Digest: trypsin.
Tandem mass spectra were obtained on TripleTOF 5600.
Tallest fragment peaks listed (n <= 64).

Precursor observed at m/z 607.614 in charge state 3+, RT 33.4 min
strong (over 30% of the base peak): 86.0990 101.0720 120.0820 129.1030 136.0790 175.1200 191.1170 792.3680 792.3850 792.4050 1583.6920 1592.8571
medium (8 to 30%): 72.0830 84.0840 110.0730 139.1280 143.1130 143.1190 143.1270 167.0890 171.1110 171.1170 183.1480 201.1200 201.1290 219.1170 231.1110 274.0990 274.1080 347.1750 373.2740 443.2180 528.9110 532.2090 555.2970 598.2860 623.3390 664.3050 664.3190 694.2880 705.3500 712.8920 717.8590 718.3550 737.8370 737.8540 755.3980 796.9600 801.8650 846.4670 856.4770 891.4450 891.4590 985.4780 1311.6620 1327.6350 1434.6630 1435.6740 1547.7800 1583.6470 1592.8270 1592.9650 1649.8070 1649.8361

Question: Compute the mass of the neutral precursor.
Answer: 1819.820 Da, where the mass equals 3 times (m/z − 1.00728).

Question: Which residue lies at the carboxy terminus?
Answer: Arginine, i.e. R.

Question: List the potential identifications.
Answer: FAQFTGDYVSVYMHR
Estimated probability: 99%
Lower-ranked matches: -

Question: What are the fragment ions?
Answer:
mz,ion
72.0830,V immonium
101.0720,Q immonium
110.0730,H immonium
120.0820,F immonium
175.1200,y1
191.1170,a2
219.1170,b2
347.1750,b3
443.2180,y3
664.3050,y11(2+)
705.3500,y5
737.8370,y12(2+)
792.3850,y6
801.8650,y13(2+)
891.4450,y7
1327.6350,y11

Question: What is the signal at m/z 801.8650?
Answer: What appears at m/z 801.8650 is y13(2+), namely the last 13 residues (QFTGDYVSVYMHR), charge 2+.